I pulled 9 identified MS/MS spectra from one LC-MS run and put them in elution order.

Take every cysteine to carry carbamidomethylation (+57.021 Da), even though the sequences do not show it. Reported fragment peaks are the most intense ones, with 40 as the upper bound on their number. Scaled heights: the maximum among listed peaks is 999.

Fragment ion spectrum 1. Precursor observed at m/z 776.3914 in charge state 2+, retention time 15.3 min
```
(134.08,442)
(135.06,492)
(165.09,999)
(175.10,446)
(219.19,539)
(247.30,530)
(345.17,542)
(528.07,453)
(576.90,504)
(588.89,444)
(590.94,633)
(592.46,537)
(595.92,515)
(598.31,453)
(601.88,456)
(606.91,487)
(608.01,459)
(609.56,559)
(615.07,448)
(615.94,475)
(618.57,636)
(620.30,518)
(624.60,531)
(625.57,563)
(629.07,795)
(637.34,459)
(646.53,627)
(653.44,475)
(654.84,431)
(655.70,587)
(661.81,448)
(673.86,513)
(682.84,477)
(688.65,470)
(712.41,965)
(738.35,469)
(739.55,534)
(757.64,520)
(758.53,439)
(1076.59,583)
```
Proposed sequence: VFTQNSHLANHQR - 0.90
Mods: none | Precursor mass error: -1.3 ppm
Labelled peaks:
| m/z | ion |
|---|---|
| 175.10 | y1+ |
| 219.19 | a2+ |
| 247.30 | b2+ |
| 625.57 | y5+ |
| 653.44 | y11++ |
| 738.35 | y6+ |
| 1076.59 | y9+ |

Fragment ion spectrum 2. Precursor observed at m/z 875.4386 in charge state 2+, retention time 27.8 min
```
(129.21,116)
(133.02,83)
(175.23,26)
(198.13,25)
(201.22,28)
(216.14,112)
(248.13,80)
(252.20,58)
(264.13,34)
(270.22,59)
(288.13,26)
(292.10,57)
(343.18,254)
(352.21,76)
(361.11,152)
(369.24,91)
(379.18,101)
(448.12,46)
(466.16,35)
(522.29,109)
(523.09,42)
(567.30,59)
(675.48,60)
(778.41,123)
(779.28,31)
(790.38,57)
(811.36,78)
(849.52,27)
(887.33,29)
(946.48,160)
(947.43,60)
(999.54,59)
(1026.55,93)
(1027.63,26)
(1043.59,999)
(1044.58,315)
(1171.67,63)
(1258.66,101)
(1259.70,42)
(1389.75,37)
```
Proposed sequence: ISCMSKPPAPNPTPPR - 0.99
Mods: only the fixed ones | Precursor mass error: -4.3 ppm | From protein: Dual specificity mitogen-activated protein kinase kinase 3 (MAP2K3, P46734) | Taxon: Homo sapiens
Labelled peaks:
| m/z | ion |
|---|---|
| 175.23 | y1+ |
| 201.22 | b2+ |
| 343.18 | b3-H2O+ |
| 352.21 | y3-NH3+ |
| 361.11 | b3+ |
| 369.24 | y3+ |
| 522.29 | y10++ |
| 567.30 | y5+ |
| 778.41 | y7+ |
| 779.28 | y7+ M+1 |
| 849.52 | y8+ |
| 946.48 | y9+ |
| 947.43 | y9+ M+1 |
| 1026.55 | y10-NH3+ |
| 1027.63 | y10-NH3+ M+1 |
| 1043.59 | y10+ |
| 1044.58 | y10+ M+1 |
| 1171.67 | y11+ |
| 1258.66 | y12+ |
| 1259.70 | y12+ M+1 |
| 1389.75 | y13+ |

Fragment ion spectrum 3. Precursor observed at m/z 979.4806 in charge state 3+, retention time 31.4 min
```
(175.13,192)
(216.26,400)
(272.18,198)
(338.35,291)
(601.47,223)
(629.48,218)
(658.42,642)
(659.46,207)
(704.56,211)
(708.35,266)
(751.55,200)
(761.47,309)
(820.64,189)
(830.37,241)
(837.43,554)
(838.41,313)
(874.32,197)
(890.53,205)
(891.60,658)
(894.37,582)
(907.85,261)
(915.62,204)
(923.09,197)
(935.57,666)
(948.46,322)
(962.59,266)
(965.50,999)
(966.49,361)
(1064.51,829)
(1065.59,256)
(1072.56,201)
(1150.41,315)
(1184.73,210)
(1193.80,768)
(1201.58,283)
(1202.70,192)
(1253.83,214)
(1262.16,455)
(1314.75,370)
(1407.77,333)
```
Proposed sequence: TNPTHSATRPQQTSDLHVQGNSSGIFR - 0.90
Mods: none | Precursor mass error: -2.9 ppm | From protein: Holliday junction recognition protein (HJURP, Q8NCD3) | Taxon: Homo sapiens
Labelled peaks:
| m/z | ion |
|---|---|
| 175.13 | y1+ |
| 216.26 | b2+ |
| 601.47 | y11++ |
| 837.43 | y8+ |
| 838.41 | y8+ M+1 |
| 907.85 | y25+++ |
| 948.46 | b9-H2O+ or y9-NH3+ |
| 965.50 | y9+ |
| 1064.51 | y10+ |
| 1065.59 | y10+ M+1 |
| 1150.41 | y21++ |
| 1184.73 | y22-H2O++ or y11-NH3+ |
| 1193.80 | y22++ |
| 1201.58 | y11+ |
| 1202.70 | y11+ M+1 |
| 1262.16 | y23++ |
| 1314.75 | y12+ |

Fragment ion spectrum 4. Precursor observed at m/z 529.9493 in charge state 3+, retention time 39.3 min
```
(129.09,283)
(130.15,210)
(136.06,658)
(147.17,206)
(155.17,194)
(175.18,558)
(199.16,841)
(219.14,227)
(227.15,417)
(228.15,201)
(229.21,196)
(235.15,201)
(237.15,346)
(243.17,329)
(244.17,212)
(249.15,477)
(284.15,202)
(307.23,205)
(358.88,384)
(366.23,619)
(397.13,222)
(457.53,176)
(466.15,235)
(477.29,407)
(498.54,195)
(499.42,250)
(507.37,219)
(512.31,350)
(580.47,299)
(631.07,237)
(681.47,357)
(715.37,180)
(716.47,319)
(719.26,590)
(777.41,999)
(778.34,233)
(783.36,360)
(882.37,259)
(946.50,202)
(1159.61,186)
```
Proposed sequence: ILTTSSAHPGLEFSK - 0.90
Mods: none | Precursor mass error: -2.7 ppm | From protein: FAST kinase domain-containing protein 5, mitochondrial (FASTKD5, Q7L8L6) | Taxon: Homo sapiens
Labelled peaks:
| m/z | ion |
|---|---|
| 129.09 | y1-H2O+ |
| 147.17 | y1+ |
| 199.16 | a2+ |
| 227.15 | b2+ |
| 397.13 | b8-H2O++ |
| 457.53 | y8++ |
| 580.47 | y11++ |
| 631.07 | y12++ |
| 681.47 | y13++ |
| 777.41 | y7+ |
| 778.34 | y7+ M+1 |
| 1159.61 | y11+ |

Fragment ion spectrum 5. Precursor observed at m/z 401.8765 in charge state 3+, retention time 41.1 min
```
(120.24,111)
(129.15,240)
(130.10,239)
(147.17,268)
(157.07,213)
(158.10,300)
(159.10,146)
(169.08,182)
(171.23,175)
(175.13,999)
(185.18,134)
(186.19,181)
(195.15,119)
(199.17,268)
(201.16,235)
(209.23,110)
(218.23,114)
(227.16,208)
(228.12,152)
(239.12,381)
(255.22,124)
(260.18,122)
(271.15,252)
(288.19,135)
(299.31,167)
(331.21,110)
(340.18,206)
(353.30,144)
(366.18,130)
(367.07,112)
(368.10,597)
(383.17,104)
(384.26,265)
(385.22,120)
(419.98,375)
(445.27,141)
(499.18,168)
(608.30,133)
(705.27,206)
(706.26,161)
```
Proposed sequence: THEMFINAIK - 0.99
Mods: none | Precursor mass error: -3.4 ppm | From protein: Brefeldin A-inhibited guanine nucleotide-exchange protein 2 (ARFGEF2, Q9Y6D5) | Taxon: Homo sapiens
Labelled peaks:
| m/z | ion |
|---|---|
| 147.17 | y1+ |
| 239.12 | b2+ |
| 260.18 | y2+ |
| 331.21 | y3+ |
| 340.18 | a3+ |
| 353.30 | y6++ |
| 368.10 | b3+ |
| 445.27 | y4+ |
| 499.18 | b4+ |

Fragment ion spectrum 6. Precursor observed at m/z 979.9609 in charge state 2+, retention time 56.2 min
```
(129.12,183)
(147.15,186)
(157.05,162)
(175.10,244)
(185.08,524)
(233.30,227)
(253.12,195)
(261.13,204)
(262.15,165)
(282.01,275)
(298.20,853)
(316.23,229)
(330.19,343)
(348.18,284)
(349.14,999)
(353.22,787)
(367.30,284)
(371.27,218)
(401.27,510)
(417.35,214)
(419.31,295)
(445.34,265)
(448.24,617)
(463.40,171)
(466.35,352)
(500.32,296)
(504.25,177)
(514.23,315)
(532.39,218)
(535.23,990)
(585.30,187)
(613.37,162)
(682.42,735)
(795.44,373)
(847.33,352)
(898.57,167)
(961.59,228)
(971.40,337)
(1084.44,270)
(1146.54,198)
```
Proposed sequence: RDEAGHFLWPGFGENAR - 0.90
Mods: none | Precursor mass error: -5.7 ppm | From protein: Phosphoenolpyruvate carboxykinase [GTP], mitochondrial (PCK2, Q16822) | Taxon: Homo sapiens
Labelled peaks:
| m/z | ion |
|---|---|
| 129.12 | a1+ |
| 157.05 | y1-H2O+ |
| 175.10 | y1+ |
| 401.27 | b3+ |
| 795.44 | b7-H2O+ |
| 847.33 | y8+ |
| 971.40 | p-H2O++ |
| 1084.44 | a9+ |
| 1146.54 | y10+ |

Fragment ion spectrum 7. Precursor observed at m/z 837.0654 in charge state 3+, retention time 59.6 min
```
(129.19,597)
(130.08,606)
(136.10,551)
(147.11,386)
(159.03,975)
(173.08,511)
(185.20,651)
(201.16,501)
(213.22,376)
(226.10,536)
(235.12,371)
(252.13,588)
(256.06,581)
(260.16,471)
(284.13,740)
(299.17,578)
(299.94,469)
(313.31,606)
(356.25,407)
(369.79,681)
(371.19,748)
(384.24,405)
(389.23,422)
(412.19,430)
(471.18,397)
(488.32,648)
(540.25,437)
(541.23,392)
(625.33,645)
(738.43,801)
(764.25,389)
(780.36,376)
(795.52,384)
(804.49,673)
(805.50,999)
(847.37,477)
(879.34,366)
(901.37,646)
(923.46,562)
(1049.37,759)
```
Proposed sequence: NHHVHLYPWSSLDGAEGSFDIK - 0.90
Mods: none | Precursor mass error: -3.1 ppm | From protein: Serine/threonine-protein kinase MRCK beta (CDC42BPB, Q9Y5S2) | Taxon: Homo sapiens
Labelled peaks:
| m/z | ion |
|---|---|
| 136.10 | Y immonium |
| 147.11 | y1+ |
| 159.03 | W immonium |
| 252.13 | b2+ |
| 260.16 | y2+ |
| 313.31 | b5++ |
| 369.79 | b6++ |
| 371.19 | b3-H2O+ |
| 389.23 | b3+ |
| 488.32 | b4+ |
| 625.33 | b5+ |
| 738.43 | b6+ |
| 795.52 | y7+ |
| 901.37 | b7+ |
| 923.46 | y9+ |

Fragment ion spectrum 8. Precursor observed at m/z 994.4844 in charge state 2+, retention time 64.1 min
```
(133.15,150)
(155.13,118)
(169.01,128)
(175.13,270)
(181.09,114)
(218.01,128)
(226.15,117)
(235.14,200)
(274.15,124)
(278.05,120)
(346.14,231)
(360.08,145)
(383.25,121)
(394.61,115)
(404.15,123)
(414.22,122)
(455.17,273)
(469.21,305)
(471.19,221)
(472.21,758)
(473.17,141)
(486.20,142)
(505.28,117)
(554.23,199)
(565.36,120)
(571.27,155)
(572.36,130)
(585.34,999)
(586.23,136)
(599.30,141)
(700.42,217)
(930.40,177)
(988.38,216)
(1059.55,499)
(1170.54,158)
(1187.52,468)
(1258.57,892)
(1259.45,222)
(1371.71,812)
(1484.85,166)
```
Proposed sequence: CGQGTLLAQACQDLPSIR - 0.99
Mods: only the fixed ones | Precursor mass error: -3.7 ppm | From protein: RNA polymerase II-associated protein 1 (RPAP1, Q9BWH6) | Taxon: Homo sapiens
Labelled peaks:
| m/z | ion |
|---|---|
| 133.15 | a1+ |
| 175.13 | y1+ |
| 218.01 | b2+ |
| 346.14 | b3+ |
| 455.17 | y4-NH3+ |
| 472.21 | y4+ |
| 473.17 | y4+ M+1 |
| 486.20 | b5-H2O+ |
| 585.34 | y5+ |
| 586.23 | y5+ M+1 |
| 599.30 | b6-H2O+ |
| 700.42 | y6+ |
| 988.38 | y8+ |
| 1059.55 | y9+ |
| 1170.54 | y10-NH3+ |
| 1187.52 | y10+ |
| 1258.57 | y11+ |
| 1259.45 | y11+ M+1 |
| 1371.71 | y12+ |
| 1484.85 | y13+ |

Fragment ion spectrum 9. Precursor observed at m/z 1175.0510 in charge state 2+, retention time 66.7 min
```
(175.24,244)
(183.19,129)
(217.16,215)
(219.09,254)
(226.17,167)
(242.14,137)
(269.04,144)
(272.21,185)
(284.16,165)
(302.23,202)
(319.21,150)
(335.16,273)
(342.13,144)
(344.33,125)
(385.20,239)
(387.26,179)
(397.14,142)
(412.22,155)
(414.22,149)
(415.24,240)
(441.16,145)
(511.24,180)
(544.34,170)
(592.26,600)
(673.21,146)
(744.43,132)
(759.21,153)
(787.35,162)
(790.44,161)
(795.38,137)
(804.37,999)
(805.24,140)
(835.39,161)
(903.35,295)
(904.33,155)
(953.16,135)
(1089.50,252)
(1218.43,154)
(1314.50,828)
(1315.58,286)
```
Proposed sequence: AFGSPFGLEEPQWVPDKECR - 0.90
Mods: only the fixed ones | Precursor mass error: -0.9 ppm | From protein: Zinc finger FYVE domain-containing protein 21 (ZFYVE21, Q9BQ24) | Taxon: Homo sapiens
Labelled peaks:
| m/z | ion |
|---|---|
| 175.24 | y1+ |
| 219.09 | b2+ |
| 335.16 | y2+ |
| 592.26 | y4+ |
| 787.35 | y6-NH3+ or y12++ |
| 804.37 | y6+ |
| 805.24 | y6+ M+1 |
| 903.35 | y7+ |
| 904.33 | y7+ M+1 |
| 1089.50 | y8+ |
| 1314.50 | y10+ |
| 1315.58 | y10+ M+1 |

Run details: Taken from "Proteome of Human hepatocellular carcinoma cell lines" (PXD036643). Biological source: Homo sapiens. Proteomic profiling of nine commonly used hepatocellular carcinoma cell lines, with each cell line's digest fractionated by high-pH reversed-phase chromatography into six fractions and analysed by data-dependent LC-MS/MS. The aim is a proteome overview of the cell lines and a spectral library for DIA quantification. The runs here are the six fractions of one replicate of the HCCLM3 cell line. Sample details: run type: fraction series; strain: HCCLM3; material: cultured cells; health: hepatocellular carcinoma; medium: DMEM with 10% fetal bovine serum; extract: whole-cell lysate tryptic peptides, high-pH reversed-phase fractionated; fraction: 5. The proteins had been digested by trypsin. Acquisition: HCD on Q Exactive HF. Fragment masses are of low resolution, good to about 0.5 m/z.